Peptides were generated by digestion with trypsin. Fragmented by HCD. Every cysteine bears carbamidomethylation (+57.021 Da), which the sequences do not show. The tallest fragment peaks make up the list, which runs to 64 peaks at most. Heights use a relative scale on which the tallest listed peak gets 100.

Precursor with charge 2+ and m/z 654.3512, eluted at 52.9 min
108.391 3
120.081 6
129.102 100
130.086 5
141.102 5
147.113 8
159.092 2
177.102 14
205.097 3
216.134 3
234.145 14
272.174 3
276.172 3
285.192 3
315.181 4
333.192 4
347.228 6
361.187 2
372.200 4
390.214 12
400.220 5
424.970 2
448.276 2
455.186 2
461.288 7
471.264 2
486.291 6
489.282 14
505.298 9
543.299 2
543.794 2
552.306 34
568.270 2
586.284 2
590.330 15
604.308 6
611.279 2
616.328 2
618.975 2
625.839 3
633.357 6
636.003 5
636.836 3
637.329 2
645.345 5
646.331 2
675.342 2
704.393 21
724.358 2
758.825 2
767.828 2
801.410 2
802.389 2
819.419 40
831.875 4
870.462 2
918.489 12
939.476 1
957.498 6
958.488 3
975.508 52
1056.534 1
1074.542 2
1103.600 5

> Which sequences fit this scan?
GFKGVDAQGTLSK (prob. 99%)

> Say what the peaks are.
147.11 y1 | 234.15 y2 | 347.23 y3 | 448.28 y4 | 505.30 y5 | 633.36 y6 | 704.39 y7 | 819.42 y8 | 918.49 y9 | 975.51 y10 | 1103.60 y11 | 552.31 y11²⁺ | 625.84 y12²⁺ | 205.10 b2 | 333.19 b3 | 390.21 b4 | 489.28 b5 | 604.31 b6 | 675.34 b7 | 129.10 y1-H2O | 130.09 y1-NH3 | 216.13 y2-H2O | 616.33 y6-NH3 | 801.41 y8-H2O | 802.39 y8-NH3 | 957.50 y10-H2O | 958.49 y10-NH3 | 543.30 y11-H2O²⁺ | 543.79 y11-NH3²⁺ | 315.18 b3-H2O | 372.20 b4-H2O | 177.10 a2 | 461.29 a5 | 645.35 precursor-H2O²⁺ | 276.17 int. FK | 285.19 int. KGV | 400.22 int. KGVD | 120.08 imm(F)

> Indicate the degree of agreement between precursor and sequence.
Computed m/z 654.3513, giving -0.2 ppm error.